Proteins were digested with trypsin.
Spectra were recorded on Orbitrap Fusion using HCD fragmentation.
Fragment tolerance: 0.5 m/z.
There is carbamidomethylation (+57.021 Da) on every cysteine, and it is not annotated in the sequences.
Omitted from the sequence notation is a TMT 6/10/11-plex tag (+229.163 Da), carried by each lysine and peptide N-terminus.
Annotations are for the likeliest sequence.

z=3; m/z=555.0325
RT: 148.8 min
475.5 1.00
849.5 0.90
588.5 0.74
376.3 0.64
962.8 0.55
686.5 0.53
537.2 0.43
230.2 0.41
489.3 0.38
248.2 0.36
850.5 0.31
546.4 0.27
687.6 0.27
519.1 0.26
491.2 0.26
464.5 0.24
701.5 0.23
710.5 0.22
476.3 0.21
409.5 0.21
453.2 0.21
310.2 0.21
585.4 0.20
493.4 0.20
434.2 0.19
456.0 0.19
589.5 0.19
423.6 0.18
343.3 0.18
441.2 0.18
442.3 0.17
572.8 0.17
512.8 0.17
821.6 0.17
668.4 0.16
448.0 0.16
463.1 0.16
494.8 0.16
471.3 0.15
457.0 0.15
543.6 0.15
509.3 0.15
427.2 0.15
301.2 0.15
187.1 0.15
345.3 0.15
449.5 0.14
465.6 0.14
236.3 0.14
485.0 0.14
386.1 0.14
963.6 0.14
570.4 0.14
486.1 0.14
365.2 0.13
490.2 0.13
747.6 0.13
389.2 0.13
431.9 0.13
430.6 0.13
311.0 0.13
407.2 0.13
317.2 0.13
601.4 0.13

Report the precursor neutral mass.
The value is 1662.076 Da, the product of (m/z − 1.00728) and 3.

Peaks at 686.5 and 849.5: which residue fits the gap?
They sit 163.0 apart, and that matches tyrosine (Y) (residue mass 163.1).

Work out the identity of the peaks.
376.3 = y1, 475.5 = y2, 588.5 = y3, 701.5 = y4, 489.3 = y6++, 343.3 = b1, 585.4 = b3, 686.5 = b4, 849.5 = b5, 570.4 = y3-H2O, 476.3 = y2 M+1, 589.5 = y3 M+1, 687.6 = b4 M+1, 850.5 = b5 M+1

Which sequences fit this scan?
LLETYLILVK
P(correct): 0.99

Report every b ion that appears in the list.
b1, b3, b4 and b5.